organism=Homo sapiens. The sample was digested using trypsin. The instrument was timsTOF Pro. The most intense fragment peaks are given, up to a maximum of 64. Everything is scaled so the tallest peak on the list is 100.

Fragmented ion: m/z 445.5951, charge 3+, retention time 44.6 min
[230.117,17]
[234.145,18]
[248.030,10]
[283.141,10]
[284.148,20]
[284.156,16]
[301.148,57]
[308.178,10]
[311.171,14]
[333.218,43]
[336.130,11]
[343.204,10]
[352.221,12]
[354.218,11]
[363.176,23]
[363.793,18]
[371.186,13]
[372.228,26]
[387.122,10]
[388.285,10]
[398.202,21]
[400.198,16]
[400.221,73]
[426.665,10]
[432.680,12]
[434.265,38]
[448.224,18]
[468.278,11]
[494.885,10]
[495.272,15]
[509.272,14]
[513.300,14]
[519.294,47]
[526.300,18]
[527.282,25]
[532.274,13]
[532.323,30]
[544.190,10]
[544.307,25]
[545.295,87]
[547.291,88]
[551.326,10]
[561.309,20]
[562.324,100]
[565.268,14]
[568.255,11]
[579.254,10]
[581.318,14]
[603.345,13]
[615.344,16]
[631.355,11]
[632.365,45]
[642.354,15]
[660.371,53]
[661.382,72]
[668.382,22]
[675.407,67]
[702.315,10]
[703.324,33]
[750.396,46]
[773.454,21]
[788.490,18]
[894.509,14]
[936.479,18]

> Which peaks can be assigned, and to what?
234.145 -> y2, 333.218 -> y3, 434.265 -> y4, 562.324 -> y5, 675.407 -> y6, 788.490 -> y7, 468.278 -> y8(2+), 301.148 -> b3, 400.221 -> b4, 547.291 -> b5, 660.371 -> b6, 773.454 -> b7, 551.326 -> b10(2+), 544.307 -> y5-18, 545.295 -> y5-17, 283.141 -> b3-18, 642.354 -> b6-18, 372.228 -> a4, 519.294 -> a5, 230.117 -> internal QT

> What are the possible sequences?
GKDVFIIQTVSK (prob. 0.99)

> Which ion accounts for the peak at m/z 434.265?
What appears at m/z 434.265 is y4, namely the last 4 residues (TVSK), charge 1+.

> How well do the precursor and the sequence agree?
Calculation gives m/z 445.5941, hence an error of +2.2 ppm.

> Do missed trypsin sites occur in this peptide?
1 found, after K2.